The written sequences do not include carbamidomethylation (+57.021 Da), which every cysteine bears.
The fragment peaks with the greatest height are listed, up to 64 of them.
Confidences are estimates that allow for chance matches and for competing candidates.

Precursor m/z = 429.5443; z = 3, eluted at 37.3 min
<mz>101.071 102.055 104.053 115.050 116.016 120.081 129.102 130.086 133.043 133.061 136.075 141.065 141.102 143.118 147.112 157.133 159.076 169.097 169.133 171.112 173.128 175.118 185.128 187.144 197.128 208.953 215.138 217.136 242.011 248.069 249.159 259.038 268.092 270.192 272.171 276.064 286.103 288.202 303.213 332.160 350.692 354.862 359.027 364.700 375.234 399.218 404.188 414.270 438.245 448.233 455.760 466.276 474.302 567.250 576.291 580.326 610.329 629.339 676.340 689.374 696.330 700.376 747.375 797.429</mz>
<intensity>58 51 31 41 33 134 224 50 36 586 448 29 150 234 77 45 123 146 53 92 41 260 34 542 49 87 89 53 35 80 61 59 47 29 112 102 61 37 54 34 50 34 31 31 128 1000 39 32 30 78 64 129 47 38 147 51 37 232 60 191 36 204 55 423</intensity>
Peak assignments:
ion	m/z
immonium C(cam)	133.043
immonium Y	136.075
y1	175.118
a2	248.069
b2	276.064
y2	303.213
internal-PAY	332.160
y5(2+)	350.692
y6(2+)	399.218
y7(2+)	455.760
y3	466.276
y4	629.339
y5	700.376
y6	797.429
Possible sequences:
#1 DCTIPAYYKR | near certain
Modified residues: only the fixed ones
Formula: C57H87N15O17S
Intensity explained: 41%
Bonds covered: 8 of 9
Source protein: ALK and LTK ligand 2 (ALKAL2, Q6UX46)
Protein positions: 124-133
Species: Homo sapiens
Order taken from the database: D1-C2

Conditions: Organism(s): Homo sapiens. Sample conditions: method: strong cation exchange fractionation; extract: strong cation exchange peptide fraction; fraction: SCX fraction 5. Protease used: trypsin. Frag. method: HCD.